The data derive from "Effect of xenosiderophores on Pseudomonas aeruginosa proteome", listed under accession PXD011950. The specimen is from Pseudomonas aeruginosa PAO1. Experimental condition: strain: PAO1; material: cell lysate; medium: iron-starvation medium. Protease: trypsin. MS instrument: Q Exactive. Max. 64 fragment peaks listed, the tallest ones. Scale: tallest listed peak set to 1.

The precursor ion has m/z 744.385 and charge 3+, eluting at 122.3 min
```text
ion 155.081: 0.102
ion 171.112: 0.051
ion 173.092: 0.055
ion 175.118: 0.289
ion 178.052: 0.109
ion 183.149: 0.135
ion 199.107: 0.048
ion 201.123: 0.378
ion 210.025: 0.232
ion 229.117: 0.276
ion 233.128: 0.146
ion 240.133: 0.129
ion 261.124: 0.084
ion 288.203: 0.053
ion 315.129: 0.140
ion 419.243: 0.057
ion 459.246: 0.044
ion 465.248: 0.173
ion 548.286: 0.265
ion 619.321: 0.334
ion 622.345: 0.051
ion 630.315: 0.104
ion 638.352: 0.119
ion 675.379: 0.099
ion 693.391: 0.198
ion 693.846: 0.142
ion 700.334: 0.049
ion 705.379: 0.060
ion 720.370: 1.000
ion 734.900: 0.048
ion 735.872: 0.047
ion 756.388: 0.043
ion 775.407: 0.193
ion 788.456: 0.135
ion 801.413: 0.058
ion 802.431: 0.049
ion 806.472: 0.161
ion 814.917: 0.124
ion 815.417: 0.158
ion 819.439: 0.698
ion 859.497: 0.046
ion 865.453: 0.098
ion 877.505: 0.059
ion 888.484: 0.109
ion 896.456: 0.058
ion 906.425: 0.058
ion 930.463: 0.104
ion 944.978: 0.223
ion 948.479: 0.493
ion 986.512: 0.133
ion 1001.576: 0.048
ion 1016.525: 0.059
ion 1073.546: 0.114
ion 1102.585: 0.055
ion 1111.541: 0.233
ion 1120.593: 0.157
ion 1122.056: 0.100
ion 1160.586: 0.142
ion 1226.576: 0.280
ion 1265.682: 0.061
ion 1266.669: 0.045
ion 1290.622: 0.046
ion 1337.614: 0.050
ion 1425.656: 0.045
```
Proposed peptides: {"EKGPAPILAQDYEVTAEMLR": "99%"}
Mods: none
Chemical formula: C98H159N25O32S
Monoisotopic mass: 2230.1304 Da
Intensity explained: 67%
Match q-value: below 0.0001
Measured neutral mass: 2230.133 Da
Stretches of unproven order: E1-I7
Labelled peaks:
- y6, 720.370
- y7, 819.439
- y8, 948.479
- int(VT), 201.123
- y5, 619.321
- y1, 175.118
- y10, 1226.576
- int(EV), 229.117
- y4, 548.286
- y9, 1111.541
- b7, 693.391
- b5-H2O, 465.248
- b8, 806.472
- b11, 1120.593
- b5-H2O++, 233.128
- int(AQD), 315.129
- b8-H2O, 788.456
- b2-H2O, 240.133
- int(PILAQD), 638.352
- y8-H2O, 930.463
- int(GP), 155.081
- b7-H2O, 675.379
- b9, 877.505
- y3, 419.243
- b11-H2O, 1102.585
- int(TA), 173.092
- y2, 288.203
- y11-NH3, 1337.614
- b9-H2O, 859.497
- y12, 1425.656
- b14++, 756.388